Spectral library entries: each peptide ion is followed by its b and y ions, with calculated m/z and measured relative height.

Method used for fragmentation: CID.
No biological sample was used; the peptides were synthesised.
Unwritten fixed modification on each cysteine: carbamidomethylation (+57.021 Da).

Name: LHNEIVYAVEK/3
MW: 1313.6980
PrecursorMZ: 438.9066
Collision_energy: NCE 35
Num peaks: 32
138.581 1 y2²⁺
147.113 4 y1
183.100 1 b3²⁺
188.116 1 y3²⁺
223.634 1 y4²⁺
247.622 1 b4²⁺
251.150 1 b2
276.155 3 y2
304.164 27 b5²⁺
305.166 59 y5²⁺
353.698 92 b6²⁺
354.700 35 y6²⁺
365.193 2 b3
375.224 15 y3
411.242 9 y7²⁺
435.229 1 b7²⁺
446.261 21 y4
470.748 12 b8²⁺
475.763 1 y8²⁺
494.236 21 b4
520.282 4 b9²⁺
532.785 1 y9²⁺
584.803 7 b10²⁺
601.314 74 y10²⁺
607.320 47 b5
609.324 100 y5
706.388 27 b6
708.393 53 y6
821.477 1 y7
869.452 1 b7
940.489 1 b8
1039.557 1 b9

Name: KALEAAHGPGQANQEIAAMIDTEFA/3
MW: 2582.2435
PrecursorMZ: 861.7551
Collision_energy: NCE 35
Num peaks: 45
257.155 1 b5²⁺
313.223 1 b3
361.203 1 b7²⁺
366.166 1 y3
389.714 1 b8²⁺
438.240 1 b9²⁺
442.266 1 b4
467.214 1 y4
513.303 1 b5
566.299 1 b12²⁺
582.241 3 y5
584.340 2 b6
623.320 2 b13²⁺
687.350 3 b14²⁺
695.325 8 y6
721.399 1 b7
751.871 8 b15²⁺
778.421 4 b8
808.413 33 b16²⁺
826.365 23 y7
843.932 32 b17²⁺
879.450 21 b18²⁺
897.402 4 y8
932.495 1 b10
944.970 24 b19²⁺
968.439 4 y9
1000.463 1 y19²⁺
1001.512 31 b20²⁺
1035.981 2 y20²⁺
1059.026 12 b21²⁺
1071.500 1 y21²⁺
1081.523 2 y10
1109.550 13 b22²⁺
1131.591 1 b12
1136.021 1 y22²⁺
1174.071 100 b23²⁺
1210.566 1 y11
1245.633 1 b13
1247.605 1 b24²⁺
1338.625 1 y12
1373.692 1 b14
1452.667 1 y13
1502.735 1 b15
1523.705 1 y14
1708.785 1 y16

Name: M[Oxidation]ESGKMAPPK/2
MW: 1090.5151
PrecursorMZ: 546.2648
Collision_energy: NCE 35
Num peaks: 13
244.166 19 y2
277.085 16 b2
336.199 4 y6²⁺
341.218 100 y3
364.117 12 b3
364.710 5 y7²⁺
412.255 18 y4
472.747 5 y9²⁺
728.412 25 y7
751.311 73 b7
815.444 24 y8
848.364 23 b8
944.487 18 y9

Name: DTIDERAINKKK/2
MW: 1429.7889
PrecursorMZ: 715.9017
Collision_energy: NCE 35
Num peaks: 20
217.082 2 b2
275.208 4 y2
330.166 6 b3
401.190 4 b7²⁺
403.303 5 y3
445.193 2 b4
493.809 35 y8²⁺
517.346 7 y4
574.235 8 b5
578.801 3 b10²⁺
607.864 4 y10²⁺
642.849 100 b11²⁺
658.388 57 y11²⁺
730.337 5 b6
801.374 14 b7
857.568 1 y7
914.458 12 b8
986.611 9 y8
1028.501 9 b9
1156.596 38 b10

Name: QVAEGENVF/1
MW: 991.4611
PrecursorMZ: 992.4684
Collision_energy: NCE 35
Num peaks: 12
299.171 1 b3
379.198 1 y3
428.214 5 b4
485.235 2 b5
508.240 1 y4
565.262 6 y5
614.278 12 b6
694.304 27 y6
728.321 16 b7
765.341 38 y7
827.389 100 b8
864.410 1 y8

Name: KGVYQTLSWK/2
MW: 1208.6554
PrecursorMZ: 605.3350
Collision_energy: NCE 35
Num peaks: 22
186.124 1 b2
285.192 6 b3
288.661 4 b5²⁺
333.192 16 y2
339.184 1 b6²⁺
381.711 1 y6²⁺
420.224 29 y3
439.243 1 b8²⁺
448.255 12 b4
532.282 2 b9²⁺
533.308 10 y4
541.287 4 y9²⁺
576.314 8 b5
634.356 22 y5
677.362 5 b6
762.414 22 y6
790.446 23 b7
877.478 31 b8
925.478 44 y7
1024.546 16 y8
1063.557 34 b9
1081.568 100 y9

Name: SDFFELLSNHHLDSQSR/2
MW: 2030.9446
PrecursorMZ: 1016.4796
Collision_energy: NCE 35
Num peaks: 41
350.135 4 b3
390.210 9 y3
477.242 91 y4
490.239 1 y8²⁺
497.203 3 b4
547.260 2 y9²⁺
590.776 4 y10²⁺
592.269 32 y5
595.777 1 b10²⁺
626.246 10 b5
647.318 6 y11²⁺
664.307 1 b11²⁺
703.860 15 y12²⁺
705.353 45 y6
720.849 1 b12²⁺
739.330 17 b6
768.382 8 y13²⁺
778.362 1 b13²⁺
841.916 8 y14²⁺
842.411 96 y7
852.414 14 b7
885.908 3 b15²⁺
915.450 93 y15²⁺
929.424 2 b16²⁺
939.446 5 b8
979.470 53 y8
1053.489 1 b9
1093.513 36 y9
1180.545 100 y10
1190.548 26 b10
1293.629 43 y11
1327.607 25 b11
1406.714 16 y12
1440.691 18 b12
1535.756 5 y13
1555.718 48 b13
1642.750 1 b14
1682.824 1 y14
1770.808 3 b15
1829.893 1 y15
1857.840 2 b16